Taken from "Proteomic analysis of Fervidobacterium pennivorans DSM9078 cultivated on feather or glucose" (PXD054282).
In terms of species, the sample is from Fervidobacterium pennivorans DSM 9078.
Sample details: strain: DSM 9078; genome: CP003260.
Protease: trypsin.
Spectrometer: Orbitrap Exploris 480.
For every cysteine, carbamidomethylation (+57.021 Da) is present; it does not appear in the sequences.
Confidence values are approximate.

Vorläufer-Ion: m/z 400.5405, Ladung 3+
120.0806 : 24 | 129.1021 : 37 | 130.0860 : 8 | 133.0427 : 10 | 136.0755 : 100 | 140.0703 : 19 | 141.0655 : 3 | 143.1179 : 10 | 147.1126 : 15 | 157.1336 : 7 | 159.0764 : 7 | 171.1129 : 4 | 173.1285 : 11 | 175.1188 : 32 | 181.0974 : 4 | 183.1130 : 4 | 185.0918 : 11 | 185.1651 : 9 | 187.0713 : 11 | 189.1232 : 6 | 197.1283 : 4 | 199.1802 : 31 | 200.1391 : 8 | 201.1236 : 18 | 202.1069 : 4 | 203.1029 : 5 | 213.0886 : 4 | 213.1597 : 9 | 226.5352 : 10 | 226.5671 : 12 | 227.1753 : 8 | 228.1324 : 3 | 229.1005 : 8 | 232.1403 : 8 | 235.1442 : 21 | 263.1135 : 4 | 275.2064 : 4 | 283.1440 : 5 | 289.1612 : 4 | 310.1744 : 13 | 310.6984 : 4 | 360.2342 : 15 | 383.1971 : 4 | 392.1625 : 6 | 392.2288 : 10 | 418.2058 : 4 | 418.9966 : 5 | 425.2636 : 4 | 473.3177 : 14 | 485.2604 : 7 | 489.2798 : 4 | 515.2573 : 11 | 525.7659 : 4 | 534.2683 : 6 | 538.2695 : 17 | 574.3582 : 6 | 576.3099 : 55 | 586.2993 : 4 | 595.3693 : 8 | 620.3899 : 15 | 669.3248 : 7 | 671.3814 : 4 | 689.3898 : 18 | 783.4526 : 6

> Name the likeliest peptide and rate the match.
ETGEYFIGRK (0.99)

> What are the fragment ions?
imm F at 120.0806; y1-H2O at 129.1021; y1-NH3 at 130.0860; imm Y at 136.0755; y1 at 147.1126; a2 at 203.1029; b2-H2O at 213.0886; y5++ at 310.6984; y3 at 360.2342; y6++ at 392.2288; y4 at 473.3177; y8++ at 485.2604; y5 at 620.3899; y6 at 783.4526

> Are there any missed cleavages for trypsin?
1 missed: after R9.

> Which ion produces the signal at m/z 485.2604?
m/z 485.2604, ion y8++, the last 8 residues (GEYFIGRK), charge 2+.